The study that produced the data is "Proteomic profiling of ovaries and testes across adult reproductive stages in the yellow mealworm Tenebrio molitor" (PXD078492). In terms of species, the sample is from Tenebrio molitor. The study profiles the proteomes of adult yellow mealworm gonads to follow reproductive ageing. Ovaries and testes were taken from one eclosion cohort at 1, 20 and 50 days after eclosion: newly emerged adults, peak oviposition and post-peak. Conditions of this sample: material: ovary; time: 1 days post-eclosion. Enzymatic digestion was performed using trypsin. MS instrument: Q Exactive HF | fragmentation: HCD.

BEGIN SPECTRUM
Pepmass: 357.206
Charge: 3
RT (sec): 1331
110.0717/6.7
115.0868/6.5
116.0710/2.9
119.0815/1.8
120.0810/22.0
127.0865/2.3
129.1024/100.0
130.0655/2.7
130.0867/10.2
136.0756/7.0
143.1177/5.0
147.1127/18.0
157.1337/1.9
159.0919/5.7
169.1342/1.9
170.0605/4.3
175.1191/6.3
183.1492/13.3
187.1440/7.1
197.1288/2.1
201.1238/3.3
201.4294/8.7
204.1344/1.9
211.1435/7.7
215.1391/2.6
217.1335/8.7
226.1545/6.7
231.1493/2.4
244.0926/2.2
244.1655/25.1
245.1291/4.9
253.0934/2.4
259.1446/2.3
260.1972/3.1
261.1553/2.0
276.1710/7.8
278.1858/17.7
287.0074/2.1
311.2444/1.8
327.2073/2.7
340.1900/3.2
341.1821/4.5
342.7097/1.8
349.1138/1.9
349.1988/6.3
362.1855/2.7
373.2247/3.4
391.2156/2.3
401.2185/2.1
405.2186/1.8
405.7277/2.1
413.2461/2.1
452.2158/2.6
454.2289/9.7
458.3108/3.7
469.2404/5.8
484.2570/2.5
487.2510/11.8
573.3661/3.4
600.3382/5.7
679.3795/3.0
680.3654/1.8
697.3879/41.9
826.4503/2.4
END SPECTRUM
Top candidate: PFKPIENPK
Posterior probability: 0.99
Chemical formula: C51H80N12O13 | Calculated monoisotopic mass: 1068.5968 Da | Matched intensity: 63% | Bond coverage: 6 of 8 | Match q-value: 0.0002 | Protein: LIM zinc-binding domain-containing protein (GEV33_013771, A0A8J6L7Q2) | Neutral mass: 1068.596 Da | Order not fixed by the main ion series: P1-F2, E6-N7
What each peak is: 120.08 imm F | 129.10 y1-H2O | 130.09 y1-NH3 | 147.11 y1 | 217.13 a2 | 226.15 y2-H2O | 244.17 y2 | 245.13 b2 | 340.19 y6-H2O(2+) | 341.18 y3-NH3 | 349.20 y6(2+) | 373.22 b3 | 405.22 b7-NH3(2+) | 413.25 y7(2+) | 454.23 PIEN internal | 469.24 y4-H2O | 487.25 y4 | 600.34 y5 | 679.38 y6-H2O | 680.37 y6-NH3 | 697.39 y6 | 826.45 b7